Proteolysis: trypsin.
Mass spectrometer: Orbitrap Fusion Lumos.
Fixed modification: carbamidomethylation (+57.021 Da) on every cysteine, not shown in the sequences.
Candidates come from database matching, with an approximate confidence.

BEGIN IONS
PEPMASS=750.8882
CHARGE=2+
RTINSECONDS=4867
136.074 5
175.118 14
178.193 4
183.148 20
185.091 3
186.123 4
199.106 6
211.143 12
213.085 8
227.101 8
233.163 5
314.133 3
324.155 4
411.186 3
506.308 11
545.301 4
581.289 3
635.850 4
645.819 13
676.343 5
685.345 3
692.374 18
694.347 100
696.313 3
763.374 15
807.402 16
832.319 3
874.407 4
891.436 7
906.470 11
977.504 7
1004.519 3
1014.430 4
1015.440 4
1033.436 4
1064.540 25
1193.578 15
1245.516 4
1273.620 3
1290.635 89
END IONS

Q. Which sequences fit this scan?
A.
* IPPESAVDTMLTAR	0.99

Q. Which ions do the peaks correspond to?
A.
694.347,y(13)^2+
1290.635,y(12)
1064.540,y(10)
183.148,a(2)
692.374,y(6)
807.402,y(7)
1193.578,y(11)
175.118,y(1)
645.819,y(12)^2+
211.143,b(2)
906.470,y(8)
227.101,PE internal
977.504,y(9)
199.106,PE-CO internal
324.155,PPE internal
1273.620,y(12)-NH3
581.289,PPESAV internal
314.133,PES internal
411.186,PPES internal
685.345,y(13)-H2O^2+
Probable second peptide in the scan: IFCCHGGLSPDLQSMEQIR (3+), giving y(4) 545.301, y(5) 676.343, y(6) 763.374, b(7) 832.319, y(7) 891.436, y(8) 1004.519